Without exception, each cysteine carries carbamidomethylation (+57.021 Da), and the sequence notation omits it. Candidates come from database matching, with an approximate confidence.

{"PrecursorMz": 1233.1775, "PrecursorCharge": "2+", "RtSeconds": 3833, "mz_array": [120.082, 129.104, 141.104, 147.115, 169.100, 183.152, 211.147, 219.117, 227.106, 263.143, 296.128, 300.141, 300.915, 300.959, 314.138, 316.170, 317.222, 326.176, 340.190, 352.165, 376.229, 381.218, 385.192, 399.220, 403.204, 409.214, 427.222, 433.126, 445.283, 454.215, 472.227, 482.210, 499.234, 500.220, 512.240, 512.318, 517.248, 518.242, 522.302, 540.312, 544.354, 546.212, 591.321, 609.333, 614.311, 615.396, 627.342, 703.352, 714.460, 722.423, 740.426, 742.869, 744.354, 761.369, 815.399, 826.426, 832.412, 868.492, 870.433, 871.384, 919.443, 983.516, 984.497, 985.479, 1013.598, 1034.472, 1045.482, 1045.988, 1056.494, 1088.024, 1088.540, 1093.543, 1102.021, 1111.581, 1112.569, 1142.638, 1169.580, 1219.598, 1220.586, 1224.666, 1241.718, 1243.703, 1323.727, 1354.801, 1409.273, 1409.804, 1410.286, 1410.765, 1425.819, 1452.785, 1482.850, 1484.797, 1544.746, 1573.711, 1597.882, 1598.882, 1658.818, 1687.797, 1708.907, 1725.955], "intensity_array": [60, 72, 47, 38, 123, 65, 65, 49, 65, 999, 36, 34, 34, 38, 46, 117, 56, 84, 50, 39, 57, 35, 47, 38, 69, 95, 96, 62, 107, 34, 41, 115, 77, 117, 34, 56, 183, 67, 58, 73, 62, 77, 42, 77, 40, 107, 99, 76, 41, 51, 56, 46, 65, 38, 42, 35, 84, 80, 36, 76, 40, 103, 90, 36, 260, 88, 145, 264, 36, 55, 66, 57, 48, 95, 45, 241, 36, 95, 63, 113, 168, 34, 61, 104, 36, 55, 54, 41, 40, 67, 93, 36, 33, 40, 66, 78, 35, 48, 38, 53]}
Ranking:
1) LPESLSLQDGALVEPMAVAVQAVK, probability 90%
PTMs: none; Error: +6.4 ppm; Matched intensity: 40%; Cleavages seen: 19 of 23; Protein's organism: Brochothrix thermosphacta; Precursor neutral mass: 2464.340 Da
Labelled peaks:
y1-H2O: 129.104
y1: 147.115
a2: 183.152
b2: 211.147
PES-H2O internal: 296.128
PMA internal: 300.141
PES internal: 314.138
y3: 317.222
VEP internal: 326.176
b3: 340.190
b4-H2O: 409.214
b4: 427.222
y4: 445.283
a5: 512.318
b5-H2O: 522.302
b5: 540.312
y5: 544.354
b6-H2O: 609.333
y6: 615.396
b6: 627.342
y7: 714.460
b7-H2O: 722.423
b7: 740.426
b8: 868.492
b9: 983.516
y10: 1013.598
b11: 1111.581
y11: 1142.638
b12: 1224.666
y12: 1241.718
b13: 1323.727
y13: 1354.801
y14: 1425.819
b14: 1452.785
y15: 1482.850
y16: 1597.882
y16 isotope: 1598.882
y17-NH3: 1708.907
y17: 1725.955

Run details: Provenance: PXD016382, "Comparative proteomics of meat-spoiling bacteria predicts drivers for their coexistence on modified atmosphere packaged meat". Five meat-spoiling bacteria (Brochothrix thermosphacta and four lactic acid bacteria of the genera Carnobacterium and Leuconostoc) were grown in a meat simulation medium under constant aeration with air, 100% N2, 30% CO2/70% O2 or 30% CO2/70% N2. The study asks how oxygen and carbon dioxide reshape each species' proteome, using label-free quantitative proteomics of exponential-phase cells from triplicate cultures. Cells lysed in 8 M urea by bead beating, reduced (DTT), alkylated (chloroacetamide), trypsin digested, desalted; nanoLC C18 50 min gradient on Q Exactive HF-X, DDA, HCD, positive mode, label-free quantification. Recorded for this sample: material: bacterial cells; medium: meat simulation medium; time: exponential growth phase. Protein digestion was performed with trypsin. Fragmentation was carried out by HCD, with Q Exactive HF-X as the instrument.